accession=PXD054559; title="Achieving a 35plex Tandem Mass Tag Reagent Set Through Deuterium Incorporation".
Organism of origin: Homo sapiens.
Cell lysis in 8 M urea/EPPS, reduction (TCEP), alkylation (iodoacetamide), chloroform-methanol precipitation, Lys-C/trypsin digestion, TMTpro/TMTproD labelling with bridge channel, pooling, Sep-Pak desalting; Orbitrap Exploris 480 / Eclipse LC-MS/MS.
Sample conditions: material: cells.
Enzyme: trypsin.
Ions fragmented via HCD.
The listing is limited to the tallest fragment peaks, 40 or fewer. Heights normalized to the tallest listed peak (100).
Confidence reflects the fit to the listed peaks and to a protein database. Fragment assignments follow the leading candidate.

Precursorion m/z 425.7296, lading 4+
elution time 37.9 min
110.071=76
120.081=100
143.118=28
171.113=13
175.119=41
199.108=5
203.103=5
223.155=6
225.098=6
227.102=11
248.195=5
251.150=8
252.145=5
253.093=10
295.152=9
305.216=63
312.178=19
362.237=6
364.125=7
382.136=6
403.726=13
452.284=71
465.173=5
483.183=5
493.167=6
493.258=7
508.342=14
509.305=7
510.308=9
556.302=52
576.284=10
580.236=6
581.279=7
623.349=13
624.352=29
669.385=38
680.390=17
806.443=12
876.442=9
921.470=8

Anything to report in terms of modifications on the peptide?
Yep: a TMTpro tag on the N-terminus.

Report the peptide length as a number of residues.
Residues: 11.

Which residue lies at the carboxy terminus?
R = arginine.

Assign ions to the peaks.
  120.081 immonium F
  110.071 immonium H
  452.284 b1+
  305.216 intact tag
  556.302 y4+
  175.119 y1+
  669.385 y5+
  312.178 y2+
  171.113 internal PT-CO
  403.726 y6++
  806.443 y6+
  576.284 y9++
  253.093 internal DH
  295.152 y2-NH3+
  876.442 b5-H2O+
  921.470 y7+
  251.150 internal HL
  364.125 internal EDH-H2O
  225.098 internal DH-CO
  223.155 internal HL-CO
  382.136 internal EDH
  580.236 internal PTEDH
  199.108 internal PT
  483.183 internal TEDH

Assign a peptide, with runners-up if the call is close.
[+304.2071]-FPTEDHLMIHR
Estimated probability: 99%
Other possibilities: nothing close

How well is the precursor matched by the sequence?
Referenced to the computed m/z of 425.7282, the error is +3.3 ppm.